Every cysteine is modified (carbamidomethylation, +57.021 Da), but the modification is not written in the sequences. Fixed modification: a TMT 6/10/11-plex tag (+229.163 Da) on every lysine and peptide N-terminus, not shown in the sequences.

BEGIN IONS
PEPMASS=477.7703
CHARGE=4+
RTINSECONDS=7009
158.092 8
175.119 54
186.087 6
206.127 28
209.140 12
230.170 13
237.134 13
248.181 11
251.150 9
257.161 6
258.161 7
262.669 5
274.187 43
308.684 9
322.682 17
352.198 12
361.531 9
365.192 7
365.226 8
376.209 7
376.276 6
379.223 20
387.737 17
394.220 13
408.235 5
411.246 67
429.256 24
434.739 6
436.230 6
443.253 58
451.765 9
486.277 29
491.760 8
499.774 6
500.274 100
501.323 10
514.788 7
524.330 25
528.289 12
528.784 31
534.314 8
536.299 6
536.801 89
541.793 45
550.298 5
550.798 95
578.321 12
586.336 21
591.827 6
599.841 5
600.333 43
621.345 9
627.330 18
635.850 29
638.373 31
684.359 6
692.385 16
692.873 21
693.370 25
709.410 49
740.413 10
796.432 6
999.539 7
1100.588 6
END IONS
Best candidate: ERELQNTVANLHVR
Match probability: 0.99
Calculated monoisotopic mass: 1907.0540 Da
Error: -1.0 ppm
Intensity explained: 72%
Backbone bonds with an ion: 12 of 13
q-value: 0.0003
Protein match: Secretory carrier-associated membrane protein 2 (SCAMP2, O15127)
Organism: Homo sapiens
Observed mass: 1907.052 Da
Ions assigned:
ion	m/z
y1-17	158.09
y1	175.12
int. AN	186.09
y3^2	206.13
int. HV-28	209.14
whole tag	230.17
int. HV	237.13
int. LH	251.15
y2-17	257.16
b2^2	258.16
y4^2	262.67
y2	274.19
b3^2	322.68
int. NLH	365.19
b4^2	379.22
y3-17	394.22
y3	411.25
b5-17^2	434.74
int. ANLH	436.23
b5^2	443.25
b6-17^2	491.76
b6^2	500.27
y4	524.33
b7-18^2	541.79
b7^2	550.80
b8^2	600.33
y5-17	621.35
b3-17	627.33
b9^2	635.85
y5	638.37
b10-17^2	684.36
y6-17	692.39
b10^2	692.87
b10^2 13C	693.37
y6	709.41
b4-17	740.41
b6	999.54
b7	1100.59

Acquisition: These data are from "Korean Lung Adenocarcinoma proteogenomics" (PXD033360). The sample is from Homo sapiens. The proteins underwent trypsin digestion. MS/MS on Q Exactive, fragmentation by HCD.